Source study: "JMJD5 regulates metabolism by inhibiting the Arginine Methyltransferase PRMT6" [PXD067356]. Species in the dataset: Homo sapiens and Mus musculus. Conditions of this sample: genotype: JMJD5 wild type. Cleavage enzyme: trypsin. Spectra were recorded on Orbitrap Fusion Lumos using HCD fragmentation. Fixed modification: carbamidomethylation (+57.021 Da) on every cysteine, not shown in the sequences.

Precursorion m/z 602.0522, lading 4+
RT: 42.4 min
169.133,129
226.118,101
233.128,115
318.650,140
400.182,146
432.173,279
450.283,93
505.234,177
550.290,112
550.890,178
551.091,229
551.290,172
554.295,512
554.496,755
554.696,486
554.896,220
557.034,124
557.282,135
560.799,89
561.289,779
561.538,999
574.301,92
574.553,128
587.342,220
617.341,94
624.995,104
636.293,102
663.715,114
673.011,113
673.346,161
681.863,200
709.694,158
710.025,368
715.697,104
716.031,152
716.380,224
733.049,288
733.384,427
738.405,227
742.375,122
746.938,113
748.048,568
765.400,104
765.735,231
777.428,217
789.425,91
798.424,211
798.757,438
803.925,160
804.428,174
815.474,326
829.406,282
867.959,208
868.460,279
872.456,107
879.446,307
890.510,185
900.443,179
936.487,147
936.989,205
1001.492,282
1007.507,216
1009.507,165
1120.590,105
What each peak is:
233.128	a2
400.182	b6^2
450.283	y3
560.799	y8^2
561.289	y17^4
561.538	y17^4 13C
587.342	y4
617.341	y9^2
636.293	internal PQCLH
673.011	y15^3
673.346	y10-17^2
681.863	y10^2
715.697	y16^3
716.031	y16^3 13C
716.380	y5
738.405	y11^2
748.048	y17^3
803.925	y12^2
804.428	y12^2 13C
872.456	y13^2
879.446	y6
1007.507	y7
1120.590	y8
Rank 1: YPQCLHMLELLQYEHFRK [confident, 99%]
PTMs: only the fixed ones | Formula: C110H165N29O28S2 | Precursor neutral mass: 2404.180 Da | Order not shown by the fragments: C4-L5, F16-K18